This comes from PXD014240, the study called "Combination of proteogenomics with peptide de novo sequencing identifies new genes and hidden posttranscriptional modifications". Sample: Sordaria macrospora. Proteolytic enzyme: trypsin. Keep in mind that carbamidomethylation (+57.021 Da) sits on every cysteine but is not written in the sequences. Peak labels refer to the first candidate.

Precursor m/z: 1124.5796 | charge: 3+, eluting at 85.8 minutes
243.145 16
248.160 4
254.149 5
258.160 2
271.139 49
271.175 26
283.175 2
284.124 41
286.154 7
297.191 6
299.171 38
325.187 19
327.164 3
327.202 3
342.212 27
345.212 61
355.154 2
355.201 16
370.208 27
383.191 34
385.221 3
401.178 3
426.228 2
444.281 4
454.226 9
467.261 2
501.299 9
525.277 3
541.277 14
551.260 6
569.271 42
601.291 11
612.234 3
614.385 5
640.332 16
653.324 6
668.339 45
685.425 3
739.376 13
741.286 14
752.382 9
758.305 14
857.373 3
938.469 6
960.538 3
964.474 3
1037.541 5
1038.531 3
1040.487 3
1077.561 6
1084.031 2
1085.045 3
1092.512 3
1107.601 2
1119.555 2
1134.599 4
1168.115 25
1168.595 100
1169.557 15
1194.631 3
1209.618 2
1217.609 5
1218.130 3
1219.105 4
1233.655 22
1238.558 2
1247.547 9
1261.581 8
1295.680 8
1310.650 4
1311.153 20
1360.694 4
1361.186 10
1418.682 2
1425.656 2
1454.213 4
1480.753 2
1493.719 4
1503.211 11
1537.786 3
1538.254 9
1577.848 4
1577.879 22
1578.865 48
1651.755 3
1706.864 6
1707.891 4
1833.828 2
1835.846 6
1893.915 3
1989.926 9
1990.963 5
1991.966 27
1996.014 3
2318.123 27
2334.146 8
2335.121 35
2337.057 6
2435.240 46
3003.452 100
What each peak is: 248.160 is y2, 345.212 is y3, 444.281 is y4, 501.299 is y5, 614.385 is y6, 685.425 is y7, 960.538 is y9, 1107.601 is y10, 1194.631 is y11, 1295.680 is y12, 1577.879 is y15, 1996.014 is y19, 1084.031 is y21(2+), 1119.555 is y22(2+), 1217.609 is y24(2+), 1310.650 is y25(2+), 299.171 is b4, 370.208 is b5, 467.261 is b6, 653.324 is b8, 752.382 is b9, 938.469 is b10, 1037.541 is b11, 1134.599 is b12, 327.202 is y3-18, 2318.123 is y23-17, 271.175 is a4, 342.212 is a5, 254.149 is internal GVP, 283.175 is internal PGK, 284.124 is internal PAD, 325.187 is internal VPAG, 383.191 is internal PADV, 385.221 is internal VWV, 401.178 is internal DVW, 569.271 is internal PADVW, 668.339 is internal PADVWV
Peptide candidates: {"AGAVAPADVWVPAGNTGMEPGKTSFFQALGVPTK": "firm"}
Molecular formula: C153H235N39O45S
Calculated monoisotopic mass: 3370.7020 Da
Error: +4.4 ppm
Intensity explained: 39%
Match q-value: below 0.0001
Protein: 60S acidic ribosomal protein P0 (SMACR_00356, A0A8S8ZQ76)
Residues: 111-144
Taxon: Sordaria macrospora
Measured neutral mass: 3370.717 Da
Residues whose order the peaks leave open: A1-V4, A7-D8, G14-N15, T16-E19, P20-K22, F26-Q27, T33-K34